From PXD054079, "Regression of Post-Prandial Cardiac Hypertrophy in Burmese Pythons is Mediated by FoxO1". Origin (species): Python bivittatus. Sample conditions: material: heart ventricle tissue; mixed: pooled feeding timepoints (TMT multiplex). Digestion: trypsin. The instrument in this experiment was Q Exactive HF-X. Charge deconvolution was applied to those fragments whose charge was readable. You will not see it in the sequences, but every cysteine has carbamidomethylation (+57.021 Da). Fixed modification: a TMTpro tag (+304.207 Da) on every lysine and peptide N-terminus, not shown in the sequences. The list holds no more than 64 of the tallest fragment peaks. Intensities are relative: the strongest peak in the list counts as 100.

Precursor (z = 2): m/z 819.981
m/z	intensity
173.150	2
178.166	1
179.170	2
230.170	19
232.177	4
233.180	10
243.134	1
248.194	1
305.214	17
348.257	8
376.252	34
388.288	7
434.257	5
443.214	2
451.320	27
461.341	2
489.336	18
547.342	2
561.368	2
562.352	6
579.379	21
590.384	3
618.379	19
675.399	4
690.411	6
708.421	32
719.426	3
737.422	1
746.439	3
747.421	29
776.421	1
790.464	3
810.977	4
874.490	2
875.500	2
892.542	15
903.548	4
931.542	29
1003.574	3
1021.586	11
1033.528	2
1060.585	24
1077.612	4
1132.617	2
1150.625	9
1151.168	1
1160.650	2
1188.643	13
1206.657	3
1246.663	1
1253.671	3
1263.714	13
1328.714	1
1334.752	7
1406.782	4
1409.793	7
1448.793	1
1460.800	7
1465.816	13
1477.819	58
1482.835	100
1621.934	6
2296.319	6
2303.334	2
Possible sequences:
1. ALEEAIEQK (99%)
Elemental formula: C60[13C]14H125N13[15N]4O23
Bond coverage: 7 of 8
From protein: Myosin-9 (MYH9, A0A9F2QYK1)
Residues: 1484-1492
Protein's organism: Python bivittatus
Order taken from the database: A5-I6
Ions assigned:
| m/z | ion |
|---|---|
| 243.134 | int LE |
| 305.214 | whole tag |
| 348.257 | a1 |
| 376.252 | b1 |
| 443.214 | int LEEA |
| 451.320 | y1 |
| 461.341 | a2 |
| 489.336 | b2 |
| 561.368 | y2-18 |
| 562.352 | y2-17 |
| 579.379 | y2 |
| 590.384 | a3 |
| 618.379 | b3 |
| 690.411 | y3-18 |
| 708.421 | y3 |
| 719.426 | a4 |
| 747.421 | b4 |
| 810.977 | p-18^2 |
| 892.542 | y5 |
| 903.548 | a6 |
| 931.542 | b6 |
| 1003.574 | y6-18 |
| 1021.586 | y6 |
| 1060.585 | b7 |
| 1132.617 | y7-18 |
| 1150.625 | y7 |
| 1160.650 | a8 |
| 1188.643 | b8 |
| 1263.714 | y8 |